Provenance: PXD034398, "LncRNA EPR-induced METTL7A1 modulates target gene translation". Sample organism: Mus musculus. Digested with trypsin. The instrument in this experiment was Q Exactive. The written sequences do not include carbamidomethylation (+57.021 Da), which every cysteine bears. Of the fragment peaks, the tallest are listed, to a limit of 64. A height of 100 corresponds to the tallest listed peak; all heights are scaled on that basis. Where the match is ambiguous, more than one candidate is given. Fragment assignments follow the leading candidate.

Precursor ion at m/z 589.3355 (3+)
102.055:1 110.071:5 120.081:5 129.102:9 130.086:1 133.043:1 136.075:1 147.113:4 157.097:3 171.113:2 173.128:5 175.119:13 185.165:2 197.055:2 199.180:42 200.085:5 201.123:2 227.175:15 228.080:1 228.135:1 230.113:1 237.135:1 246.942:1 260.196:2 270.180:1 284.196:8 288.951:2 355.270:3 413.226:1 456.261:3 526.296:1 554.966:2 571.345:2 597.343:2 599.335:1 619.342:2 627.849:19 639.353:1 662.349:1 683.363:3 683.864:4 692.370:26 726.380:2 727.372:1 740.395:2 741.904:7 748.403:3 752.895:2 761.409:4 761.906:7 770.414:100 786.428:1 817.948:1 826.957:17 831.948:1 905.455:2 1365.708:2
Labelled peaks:
Imm-E	102.055
Imm-H	110.071
int GV-CO	129.102
int GV	157.097
int LG	171.113
y1	175.119
a2	199.180
b2	227.175
int LGV	270.180
b3	284.196
y3	413.226
y5	597.343
y10²⁺	599.335
y11²⁺	627.849
y12-H2O²⁺	683.363
y12-H2O²⁺ iso1	683.864
y12²⁺	692.370
y13²⁺	741.904
y14-H2O²⁺	761.409
y14-NH3²⁺	761.906
y14²⁺	770.414
y15-H2O²⁺	817.948
y15²⁺	826.957
Assignment: LLGVEGTTLREALTHR (firm)
Chemical formula: C76H132N24O24 | Calculated mass: 1764.9846 Da | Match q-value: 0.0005 | Organism: Mus musculus